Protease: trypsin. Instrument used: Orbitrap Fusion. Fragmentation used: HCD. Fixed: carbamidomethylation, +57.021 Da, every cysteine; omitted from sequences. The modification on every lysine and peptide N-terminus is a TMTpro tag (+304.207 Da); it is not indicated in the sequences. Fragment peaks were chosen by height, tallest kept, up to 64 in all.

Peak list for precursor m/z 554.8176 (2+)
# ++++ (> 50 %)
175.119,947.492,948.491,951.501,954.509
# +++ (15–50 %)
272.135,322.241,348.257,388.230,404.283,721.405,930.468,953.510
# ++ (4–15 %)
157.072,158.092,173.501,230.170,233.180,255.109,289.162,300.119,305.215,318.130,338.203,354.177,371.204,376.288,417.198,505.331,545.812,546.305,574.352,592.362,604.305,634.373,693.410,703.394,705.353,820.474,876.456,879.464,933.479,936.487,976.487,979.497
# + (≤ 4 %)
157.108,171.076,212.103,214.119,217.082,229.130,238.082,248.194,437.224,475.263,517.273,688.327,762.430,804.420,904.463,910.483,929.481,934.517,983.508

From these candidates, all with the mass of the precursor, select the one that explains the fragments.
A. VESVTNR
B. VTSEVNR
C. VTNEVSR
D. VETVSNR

B - VTSEVNR. Matched b and y ions stand at 6 for A, 12 for B, 6 for C and 8 for D.

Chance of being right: 99%
Ion assignments: 157.108 is y(1)-H2O; 158.092 is y(1)-NH3; 175.119 is y(1); 272.135 is y(2)-NH3; 289.162 is y(2); 300.119 is TSE-H2O internal; 305.215 is whole tag; 318.130 is TSE internal; 371.204 is y(3)-NH3; 376.288 is a(1); 388.230 is y(3); 404.283 is b(1); 417.198 is TSEV internal; 505.331 is b(2); 517.273 is y(4); 545.812 is parent-H2O++; 546.305 is parent-NH3++; 574.352 is b(3)-H2O; 592.362 is b(3); 604.305 is y(5); 688.327 is y(6)-NH3; 693.410 is a(4); 703.394 is b(4)-H2O; 705.353 is y(6); 721.405 is b(4); 820.474 is b(5); 934.517 is b(6)